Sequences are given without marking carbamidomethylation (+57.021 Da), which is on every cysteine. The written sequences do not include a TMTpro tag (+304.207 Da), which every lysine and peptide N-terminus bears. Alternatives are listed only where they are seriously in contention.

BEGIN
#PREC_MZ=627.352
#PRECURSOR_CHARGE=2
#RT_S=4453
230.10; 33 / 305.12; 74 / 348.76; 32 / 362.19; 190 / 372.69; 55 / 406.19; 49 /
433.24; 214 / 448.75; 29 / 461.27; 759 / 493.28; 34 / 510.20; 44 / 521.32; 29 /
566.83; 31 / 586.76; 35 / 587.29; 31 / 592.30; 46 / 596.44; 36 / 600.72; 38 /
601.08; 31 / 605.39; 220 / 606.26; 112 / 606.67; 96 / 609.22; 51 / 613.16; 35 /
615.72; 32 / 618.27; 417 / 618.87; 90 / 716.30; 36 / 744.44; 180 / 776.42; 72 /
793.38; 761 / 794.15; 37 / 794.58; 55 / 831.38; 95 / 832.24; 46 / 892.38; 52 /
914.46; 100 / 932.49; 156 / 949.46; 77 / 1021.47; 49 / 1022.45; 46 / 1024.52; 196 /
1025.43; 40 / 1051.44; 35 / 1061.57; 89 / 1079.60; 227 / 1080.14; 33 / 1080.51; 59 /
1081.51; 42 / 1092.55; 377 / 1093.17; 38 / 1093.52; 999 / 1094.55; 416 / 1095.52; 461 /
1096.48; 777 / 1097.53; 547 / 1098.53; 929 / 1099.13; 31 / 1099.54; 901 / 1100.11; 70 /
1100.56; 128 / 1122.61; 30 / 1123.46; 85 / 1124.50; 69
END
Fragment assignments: 510.20 y4 | 348.76 y5 2+ | 793.38 y6 | 892.38 y7 | 362.19 b1 | 461.27 b2 | 744.44 b4 | 831.38 b5 | 932.49 b6 | 1079.60 b7 | 305.12 y2-NH3 | 406.19 y3-NH3 | 493.28 y4-NH3 | 776.42 y6-NH3 | 914.46 b6-H2O | 1061.57 b7-H2O | 433.24 a2 | 618.27 parent-H2O 2+ | 832.24 b5 isotope
Best hit: GVPWSTFR (99%)
Mods: only the fixed ones
Formula: C53[13C]7H89N13[15N]2O14
Calculated mass: 1252.6889 Da
Intensity explained: 32%
Protein: Putative lipoprotein oligopeptide binding protein (KY5_1458c, A0A291Q4Q0)
Location: 409-416
Taxon: Streptomyces formicae
Neutral mass: 1252.689 Da

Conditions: The material is from Streptomyces formicae. Sample details: material: whole-cell biomass; medium: SFM agar; time: 5 days growth. Protease: trypsin. Fragmentation: CID; instrument: Orbitrap Eclipse. MS2 resolution: low (0.5 m/z tolerance).